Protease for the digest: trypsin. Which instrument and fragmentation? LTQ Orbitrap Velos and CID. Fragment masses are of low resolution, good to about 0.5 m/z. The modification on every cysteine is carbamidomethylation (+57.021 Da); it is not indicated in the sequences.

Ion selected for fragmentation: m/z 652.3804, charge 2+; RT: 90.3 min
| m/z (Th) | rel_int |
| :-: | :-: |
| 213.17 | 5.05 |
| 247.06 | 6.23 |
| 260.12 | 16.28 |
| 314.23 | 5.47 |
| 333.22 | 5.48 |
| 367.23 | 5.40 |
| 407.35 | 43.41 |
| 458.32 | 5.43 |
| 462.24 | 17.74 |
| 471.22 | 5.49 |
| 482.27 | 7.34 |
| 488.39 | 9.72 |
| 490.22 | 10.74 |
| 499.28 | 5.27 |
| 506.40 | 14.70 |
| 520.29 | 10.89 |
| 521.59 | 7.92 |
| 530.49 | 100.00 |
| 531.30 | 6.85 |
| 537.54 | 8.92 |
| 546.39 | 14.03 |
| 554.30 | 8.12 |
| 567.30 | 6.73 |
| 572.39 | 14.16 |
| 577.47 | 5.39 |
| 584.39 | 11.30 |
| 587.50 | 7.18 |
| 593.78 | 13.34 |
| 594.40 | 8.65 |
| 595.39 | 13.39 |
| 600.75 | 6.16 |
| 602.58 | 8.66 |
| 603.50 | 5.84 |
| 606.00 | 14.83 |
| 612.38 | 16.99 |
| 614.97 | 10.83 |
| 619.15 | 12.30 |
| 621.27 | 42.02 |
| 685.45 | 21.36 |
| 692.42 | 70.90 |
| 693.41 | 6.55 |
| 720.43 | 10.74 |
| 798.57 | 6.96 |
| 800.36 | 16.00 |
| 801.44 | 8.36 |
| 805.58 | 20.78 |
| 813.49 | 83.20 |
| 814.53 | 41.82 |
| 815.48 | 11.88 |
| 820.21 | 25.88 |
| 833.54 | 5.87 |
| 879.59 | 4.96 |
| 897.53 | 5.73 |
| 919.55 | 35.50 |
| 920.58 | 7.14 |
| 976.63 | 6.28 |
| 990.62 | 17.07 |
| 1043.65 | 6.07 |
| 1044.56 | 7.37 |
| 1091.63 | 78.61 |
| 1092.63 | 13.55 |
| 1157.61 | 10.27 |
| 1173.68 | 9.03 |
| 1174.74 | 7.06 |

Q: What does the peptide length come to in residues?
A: The peptide is 12 residues long.

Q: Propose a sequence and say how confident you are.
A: VITANIADVFIK (fairly high, 90%)

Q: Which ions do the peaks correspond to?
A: y2 +IK 260.12; y3 +F 407.35; y4 +V 506.40; y5 +D 621.27; y6 +A 692.42; y7 +I 805.58; y8 +N 919.55; y9 +A 990.62; y10 +T 1091.63; y10^2 546.39; b2 +VI 213.17; b3 +T 314.23; b5 +AN 499.28; b6 +I 612.38; b8 +AD 798.57; b9 +V 897.53; b10 +F 1044.56; b11 +I 1157.61; y4-18 488.39; b4-18 367.23; b5-17 482.27; b6-18 594.40; b6-17 595.39; b9-18 879.59; a5 471.22; a6 584.39; y6 M+1 693.41; y8 M+1 920.58; y10 M+1 1092.63

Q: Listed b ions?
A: b2, b3, b5, b6, b8, b9, b10 and b11.

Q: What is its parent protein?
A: Uncharacterized protein (mhp493, Q600G2, Mesomycoplasma hyopneumoniae), residues 1637 to 1648.

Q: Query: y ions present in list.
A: y2, y3, y4, y5, y6, y7, y8, y9 and y10.

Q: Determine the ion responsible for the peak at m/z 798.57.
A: m/z 798.57 represents b8, namely the first 8 residues (VITANIAD), charge 1+.